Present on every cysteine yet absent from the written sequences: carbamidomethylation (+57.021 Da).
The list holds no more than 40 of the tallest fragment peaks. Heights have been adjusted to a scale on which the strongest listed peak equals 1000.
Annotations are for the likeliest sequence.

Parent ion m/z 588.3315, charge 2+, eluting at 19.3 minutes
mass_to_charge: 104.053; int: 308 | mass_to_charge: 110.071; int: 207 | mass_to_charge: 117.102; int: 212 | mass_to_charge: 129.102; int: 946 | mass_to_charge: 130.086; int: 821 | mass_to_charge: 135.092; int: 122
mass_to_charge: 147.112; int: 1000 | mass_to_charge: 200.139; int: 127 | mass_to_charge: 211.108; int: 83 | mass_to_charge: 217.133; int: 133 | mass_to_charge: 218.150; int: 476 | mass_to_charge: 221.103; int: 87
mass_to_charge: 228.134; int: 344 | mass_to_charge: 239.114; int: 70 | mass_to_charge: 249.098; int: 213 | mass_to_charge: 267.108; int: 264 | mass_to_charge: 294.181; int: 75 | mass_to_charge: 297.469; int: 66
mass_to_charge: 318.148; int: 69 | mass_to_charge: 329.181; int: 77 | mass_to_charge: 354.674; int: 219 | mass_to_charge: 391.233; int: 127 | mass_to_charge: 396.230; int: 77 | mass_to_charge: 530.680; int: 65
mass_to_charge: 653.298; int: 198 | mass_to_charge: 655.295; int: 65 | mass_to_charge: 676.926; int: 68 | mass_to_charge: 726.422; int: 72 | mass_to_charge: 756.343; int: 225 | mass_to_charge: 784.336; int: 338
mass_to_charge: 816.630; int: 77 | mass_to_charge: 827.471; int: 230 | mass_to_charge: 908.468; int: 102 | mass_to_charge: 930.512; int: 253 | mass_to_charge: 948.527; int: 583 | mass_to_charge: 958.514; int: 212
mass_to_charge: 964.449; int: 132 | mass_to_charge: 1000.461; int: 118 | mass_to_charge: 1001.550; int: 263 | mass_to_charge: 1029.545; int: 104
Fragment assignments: y1 +K (147.112), y2 +A (218.150), y8 (948.527), b2 +VQ (228.134), b3 +T (329.181), b6 +IRQ (726.422), b7 +T (827.471), b8 +M (958.514), b9 +A (1029.545), y1-H2O (129.102), y1-NH3 (130.086), y8-H2O (930.512), b2-NH3 (211.108), a2 (200.139), a9 (1001.550), immonium M (104.053)
Interpretation: VQTIRQTMAK [very high]
Molecular formula: C49H90N16O15S; Precursor error: -0.7 ppm; Share of listed intensity explained: 64%; Cleavages seen: 6 of 9; Protein: Syntaxin-4 (Stx4, P70452); Residues: 45-54; Species: Mus musculus; Order not shown by the fragments: V1-Q2, I4-Q6

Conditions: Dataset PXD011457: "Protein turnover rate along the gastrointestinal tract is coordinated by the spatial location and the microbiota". Sampled organism(s): Mus musculus. Sample conditions: fraction: SAX fraction pH 11. Protease for the digest: trypsin. Precursors were fragmented using HCD.